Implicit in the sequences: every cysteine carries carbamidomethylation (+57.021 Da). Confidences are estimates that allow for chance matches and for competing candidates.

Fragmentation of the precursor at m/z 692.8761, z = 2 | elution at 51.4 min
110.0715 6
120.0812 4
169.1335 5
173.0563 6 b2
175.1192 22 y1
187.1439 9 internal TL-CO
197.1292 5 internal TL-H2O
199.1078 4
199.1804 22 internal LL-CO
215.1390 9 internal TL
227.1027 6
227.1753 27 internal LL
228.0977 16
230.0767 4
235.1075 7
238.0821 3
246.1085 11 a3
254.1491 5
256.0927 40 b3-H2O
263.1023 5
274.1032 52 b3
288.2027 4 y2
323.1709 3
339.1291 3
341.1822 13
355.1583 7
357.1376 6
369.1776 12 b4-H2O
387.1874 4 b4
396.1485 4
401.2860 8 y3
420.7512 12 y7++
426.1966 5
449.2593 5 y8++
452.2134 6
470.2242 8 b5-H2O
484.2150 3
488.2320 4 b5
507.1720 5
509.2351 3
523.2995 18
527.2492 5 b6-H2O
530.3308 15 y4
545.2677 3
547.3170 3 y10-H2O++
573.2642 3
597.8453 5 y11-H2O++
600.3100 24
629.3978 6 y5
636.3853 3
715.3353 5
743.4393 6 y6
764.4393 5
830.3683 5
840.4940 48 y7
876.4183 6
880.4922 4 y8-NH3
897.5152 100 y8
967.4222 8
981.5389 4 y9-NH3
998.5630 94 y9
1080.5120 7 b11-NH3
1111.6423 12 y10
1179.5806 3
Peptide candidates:
1. DGTLTGPNVELLR (prob. 99%)
Modifications: none; Molecular formula: C59H101N17O21; Monoisotopic mass: 1383.7358 Da; Mass error: +1.3 ppm; Matched intensity: 73%; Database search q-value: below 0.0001; Protein match: 1-(5-phosphoribosyl)-5-[(5-phosphoribosylamino)methylideneamino] imidazole-4-carboxamide isomerase (hisA, Q0RFX1); Position in protein: 173-185; Taxon: Frankia alni; Residues the ladder does not order: D1-G2
Another precursor seems to contribute: DFEDIQIPPGPR/2 at m/z 692.35, with 263.10 b2, 507.17 b4, 523.30 y5, 636.39 y6, 764.44 y7

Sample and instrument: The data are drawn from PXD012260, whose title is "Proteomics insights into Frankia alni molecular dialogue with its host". The sample was prepared from Frankia alni ACN14a. Recorded for this sample: strain: ACN14a. The protease here was trypsin. Instrument used: Q Exactive.